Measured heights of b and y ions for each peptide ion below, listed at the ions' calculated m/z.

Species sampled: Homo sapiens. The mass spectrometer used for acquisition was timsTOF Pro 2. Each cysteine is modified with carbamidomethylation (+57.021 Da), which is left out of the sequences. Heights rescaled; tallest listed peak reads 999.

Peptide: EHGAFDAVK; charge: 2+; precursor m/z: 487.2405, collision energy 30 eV
{267.109, 601} <b2>
{324.130, 447} <b3>
{395.167, 297} <b4>
{432.245, 293} <y4>
{579.314, 259} <y5>
{650.351, 323} <y6>
{657.263, 195} <b6>
{707.372, 999} <y7>
{728.300, 312} <b7>
{827.368, 327} <b8>
{844.431, 207} <y8>

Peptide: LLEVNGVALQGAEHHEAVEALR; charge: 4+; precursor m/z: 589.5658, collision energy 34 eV
{359.240, 678} <y3>
{488.283, 699} <y4>
{531.278, 831} <y9²⁺>
{569.329, 685} <b5>
{587.351, 747} <y5>
{595.799, 803} <y10²⁺>
{626.351, 349} <b6>
{631.318, 852} <y11²⁺>
{658.388, 999} <y6>
{659.829, 782} <y12²⁺>
{716.383, 70} <b14²⁺>
{723.858, 496} <y13²⁺>
{725.419, 503} <b7>
{780.400, 685} <y14²⁺>
{787.431, 363} <y7>
{796.456, 426} <b8>
{815.918, 971} <y15²⁺>
{865.453, 349} <y16²⁺>
{893.963, 782} <y17²⁺>
{924.490, 482} <y8>
{934.487, 307} <b18²⁺>
{950.985, 755} <y18²⁺>
{999.008, 63} <b19²⁺>
{1000.519, 615} <y19²⁺>
{1061.549, 503} <y9>
{1065.040, 545} <y20²⁺>
{1190.591, 91} <y10>
{1318.650, 433} <y12>

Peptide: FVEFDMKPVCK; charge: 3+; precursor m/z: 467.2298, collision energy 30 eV
{247.144, 534} <b2>
{307.143, 950} <y2>
{381.704, 659} <y6²⁺>
{406.212, 736} <y3>
{449.212, 520} <b7²⁺>
{503.265, 673} <y4>
{512.751, 819} <y8²⁺>
{523.255, 264} <b4>
{577.273, 999} <y9²⁺>
{626.807, 430} <y10²⁺>
{631.360, 347} <y5>
{638.282, 486} <b5>
{762.400, 659} <y6>
{877.427, 631} <y7>
{1024.495, 354} <y8>
{1153.538, 486} <y9>

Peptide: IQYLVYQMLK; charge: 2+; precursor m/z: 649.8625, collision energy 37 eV
{405.213, 640} <b3>
{518.297, 725} <b4>
{519.296, 274} <y4>
{682.359, 542} <y5>
{781.428, 225} <y6>
{894.512, 359} <y7>
{1057.575, 999} <y8>
{1185.634, 331} <y9>

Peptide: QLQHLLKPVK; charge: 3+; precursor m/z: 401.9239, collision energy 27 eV
{343.234, 550} <y3>
{370.208, 306} <b3>
{417.782, 822} <y7²⁺>
{471.329, 816} <y4>
{507.267, 591} <b4>
{529.329, 822} <b9²⁺>
{538.353, 476} <y9²⁺>
{584.413, 646} <y5>
{697.497, 999} <y6>
{733.436, 374} <b6>
{834.556, 632} <y7>

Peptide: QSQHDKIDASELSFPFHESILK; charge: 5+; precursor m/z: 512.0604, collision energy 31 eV
{344.156, 395} <b3>
{362.672, 776} <b6²⁺>
{419.214, 636} <b7²⁺>
{437.245, 560} <y7²⁺>
{460.313, 999} <y4>
{481.215, 808} <b4>
{485.771, 916} <y8²⁺>
{555.762, 547} <b10²⁺>
{559.306, 732} <y9²⁺>
{589.356, 516} <y5>
{596.242, 656} <b5>
{602.822, 592} <y10²⁺>
{659.364, 604} <y11²⁺>
{724.337, 325} <b6>
{726.414, 541} <y6>
{767.401, 312} <y13²⁺>
{837.421, 503} <b7>
{873.483, 681} <y7>
{952.448, 541} <b8>
{970.536, 280} <y8>
{1023.485, 407} <b9>
{1092.503, 293} <b19²⁺>

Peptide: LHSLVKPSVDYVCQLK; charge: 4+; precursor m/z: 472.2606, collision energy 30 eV
{251.150, 515} <b2>
{260.197, 328} <y2>
{338.182, 294} <b3>
{388.245, 416} <b7²⁺>
{388.255, 637} <y3>
{451.266, 519} <b4>
{538.809, 381} <b10²⁺>
{548.286, 999} <y4>
{550.335, 324} <b5>
{556.276, 46} <y9²⁺>
{647.354, 694} <y5>
{678.430, 217} <b6>
{718.384, 263} <y12²⁺>
{810.418, 183} <y6>
{961.583, 240} <b9>
{1076.610, 248} <b10>

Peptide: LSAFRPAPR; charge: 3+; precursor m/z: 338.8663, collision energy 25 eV
{272.160, 57} <b3>
{298.685, 138} <y5²⁺>
{343.209, 183} <y3>
{372.214, 240} <b7²⁺>
{372.219, 320} <y6²⁺>
{407.738, 344} <y7²⁺>
{440.262, 427} <y4>
{451.254, 999} <y8²⁺>
{596.363, 88} <y5>
{743.420, 102} <b7>

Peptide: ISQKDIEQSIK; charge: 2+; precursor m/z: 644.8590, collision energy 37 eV
{329.182, 543} <b3>
{475.287, 999} <y4>
{572.304, 679} <b5>
{604.330, 398} <y5>
{717.414, 446} <y6>
{832.441, 427} <y7>
{942.489, 669} <b8>
{960.536, 310} <y8>
{1029.521, 407} <b9>
{1088.595, 669} <y9>
{1142.605, 650} <b10>
{1175.627, 437} <y10>

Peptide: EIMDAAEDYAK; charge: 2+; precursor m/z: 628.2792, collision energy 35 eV
{496.240, 711} <y4>
{625.283, 759} <y5>
{696.320, 682} <y6>
{767.357, 432} <y7>
{882.384, 394} <y8>
{1013.424, 999} <y9>